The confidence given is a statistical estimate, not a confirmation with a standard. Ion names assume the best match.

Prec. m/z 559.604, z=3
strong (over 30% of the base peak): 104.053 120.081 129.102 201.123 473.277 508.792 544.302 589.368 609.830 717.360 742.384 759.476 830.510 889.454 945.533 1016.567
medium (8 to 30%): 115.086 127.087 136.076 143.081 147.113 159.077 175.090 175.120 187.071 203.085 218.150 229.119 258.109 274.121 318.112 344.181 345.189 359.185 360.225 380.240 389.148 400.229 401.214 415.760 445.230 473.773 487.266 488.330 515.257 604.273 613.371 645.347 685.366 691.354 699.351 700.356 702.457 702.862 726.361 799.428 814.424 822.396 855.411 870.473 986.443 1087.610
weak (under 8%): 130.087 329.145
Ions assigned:
mz,ion
104.05,Imm-M
120.08,Imm-F
136.08,Imm-Y
175.12,y1
400.23,y3
487.27,y4
691.35,y6
726.36,b6
822.40,y7
855.41,b7
986.44,b8
Proposed sequence: KFMVGYEMFGSPQR [90%]
Modified residues: none | Matched intensity: 18% | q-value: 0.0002 | Order taken from the database: K1-Y6, F9-G10, P12-Q13
Further peaks fit a co-eluting peptide: DIFGGLNPER [z=2] - b2 229.12, y3 401.21, y4 515.26, y6 685.37, b7 717.36, y7 742.38, y8 889.45

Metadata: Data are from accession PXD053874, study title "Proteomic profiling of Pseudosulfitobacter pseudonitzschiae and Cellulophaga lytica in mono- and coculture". The study covers Cellulophaga lytica and Pseudosulfitobacter pseudonitzschiae. Experimental condition: material: cells from agar colonies; medium: RMAR agar (1.2% agar). Cleavage enzyme: trypsin. These are HCD spectra acquired on Orbitrap Exploris 480.